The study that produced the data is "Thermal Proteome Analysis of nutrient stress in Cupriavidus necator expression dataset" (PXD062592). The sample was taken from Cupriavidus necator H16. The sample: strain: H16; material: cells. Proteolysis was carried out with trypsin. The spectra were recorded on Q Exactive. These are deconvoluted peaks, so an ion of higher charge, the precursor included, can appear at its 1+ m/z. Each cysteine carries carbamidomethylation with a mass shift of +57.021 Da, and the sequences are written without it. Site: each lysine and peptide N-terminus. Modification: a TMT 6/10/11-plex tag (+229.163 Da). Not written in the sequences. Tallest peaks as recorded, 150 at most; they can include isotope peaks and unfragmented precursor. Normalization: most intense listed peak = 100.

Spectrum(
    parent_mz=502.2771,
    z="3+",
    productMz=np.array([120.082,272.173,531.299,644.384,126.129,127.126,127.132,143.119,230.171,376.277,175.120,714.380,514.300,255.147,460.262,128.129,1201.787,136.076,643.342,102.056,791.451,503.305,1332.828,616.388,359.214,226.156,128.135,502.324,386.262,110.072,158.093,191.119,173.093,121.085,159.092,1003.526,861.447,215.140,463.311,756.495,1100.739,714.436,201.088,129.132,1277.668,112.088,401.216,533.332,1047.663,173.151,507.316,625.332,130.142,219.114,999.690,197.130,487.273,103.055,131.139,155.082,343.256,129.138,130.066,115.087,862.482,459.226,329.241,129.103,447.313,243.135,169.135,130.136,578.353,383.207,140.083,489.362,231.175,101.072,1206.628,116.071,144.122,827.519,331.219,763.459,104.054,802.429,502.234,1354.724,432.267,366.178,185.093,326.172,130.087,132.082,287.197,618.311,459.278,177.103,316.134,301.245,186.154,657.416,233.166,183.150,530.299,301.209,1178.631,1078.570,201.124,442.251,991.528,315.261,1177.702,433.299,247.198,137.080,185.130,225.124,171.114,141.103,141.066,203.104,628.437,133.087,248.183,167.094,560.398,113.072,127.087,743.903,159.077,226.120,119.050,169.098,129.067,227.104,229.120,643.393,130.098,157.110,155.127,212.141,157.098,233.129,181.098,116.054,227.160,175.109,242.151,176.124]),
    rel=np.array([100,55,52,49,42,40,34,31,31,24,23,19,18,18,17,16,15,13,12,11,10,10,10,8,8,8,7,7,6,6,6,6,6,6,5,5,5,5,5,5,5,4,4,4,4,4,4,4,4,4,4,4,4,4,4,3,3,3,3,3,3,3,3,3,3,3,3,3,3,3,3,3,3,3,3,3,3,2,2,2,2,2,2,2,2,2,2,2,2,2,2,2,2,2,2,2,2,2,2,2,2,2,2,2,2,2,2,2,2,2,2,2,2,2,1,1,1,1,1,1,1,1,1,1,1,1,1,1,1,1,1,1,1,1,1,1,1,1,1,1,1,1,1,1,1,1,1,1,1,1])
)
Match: ETALFAELEPR
Conf.: secure
Mods: only the fixed ones | Monoisotopic mass: 1503.8136 Da | Mass error: -2.7 ppm | Matched intensity: 68%
Peak identities:
mz,ion
175.120,y1+
272.173,y2+
401.216,y3+
514.300,y4+
643.342,y5+
714.380,y6+
861.447,y7+
359.214,b1+
460.262,b2+
531.299,b3+
644.384,b4+
791.451,b5+
862.482,b6+
991.528,b7+
157.110,y1-H2O+
158.093,y1-NH3+
255.147,y2-NH3+
383.207,y3-H2O+
625.332,y5-H2O+
442.251,b2-H2O+
331.219,a1+
432.267,a2+
616.388,a4+
763.459,a5+
155.082,int(TA-H2O)
173.093,int(TA)
185.130,int(AL)
191.119,int(FA-CO)
201.088,int(AE)
215.140,int(EL-CO)
219.114,int(FA)
225.124,int(EL-H2O)
227.104,int(EP)
243.135,int(EL)
102.056,immonium E
112.088,immonium R-NH3
120.082,immonium F
230.171,intact tag
126.129,reporter ion
127.126,reporter ion
127.132,reporter ion
128.129,reporter ion
128.135,reporter ion
129.132,reporter ion
129.138,reporter ion
130.136,reporter ion
130.142,reporter ion
131.139,reporter ion
121.085,immonium F isotope
176.124,y1+ isotope
231.175,intact tag isotope